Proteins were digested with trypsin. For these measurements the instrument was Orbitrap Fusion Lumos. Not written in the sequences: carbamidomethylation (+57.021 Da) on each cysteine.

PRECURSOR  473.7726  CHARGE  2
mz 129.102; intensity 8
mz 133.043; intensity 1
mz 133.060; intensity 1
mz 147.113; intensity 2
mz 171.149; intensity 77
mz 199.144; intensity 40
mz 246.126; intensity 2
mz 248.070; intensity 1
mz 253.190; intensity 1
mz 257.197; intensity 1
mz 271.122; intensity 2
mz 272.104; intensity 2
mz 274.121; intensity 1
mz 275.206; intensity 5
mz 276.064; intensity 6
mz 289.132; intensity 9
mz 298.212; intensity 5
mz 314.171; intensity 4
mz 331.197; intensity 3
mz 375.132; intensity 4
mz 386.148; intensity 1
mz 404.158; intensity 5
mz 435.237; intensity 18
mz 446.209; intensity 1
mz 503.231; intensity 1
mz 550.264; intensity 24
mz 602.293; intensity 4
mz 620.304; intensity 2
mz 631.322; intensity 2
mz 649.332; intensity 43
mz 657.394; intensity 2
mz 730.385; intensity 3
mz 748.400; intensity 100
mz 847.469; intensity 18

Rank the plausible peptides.
VVVVDCKK (99%)

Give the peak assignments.
y1 +K at 147.113, y2 +K at 275.206, y3 +C at 435.237, y4 +D at 550.264, y5 +V at 649.332, y6 +V at 748.400, y7 +V at 847.469, b2 +VV at 199.144, b3 +V at 298.212, y1-18 at 129.102, y2-18 at 257.197, y5-18 at 631.322, y6-18 at 730.385, a2 at 171.149, internal DC-28 at 248.070, internal DC at 276.064, internal CK at 289.132, internal VVD at 314.171, internal VDC at 375.132, internal DCK at 404.158, internal VDCK at 503.231, C(cam) immonium at 133.043

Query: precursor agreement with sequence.
Using the theoretical m/z of 473.7731, one obtains an error of -1.2 ppm.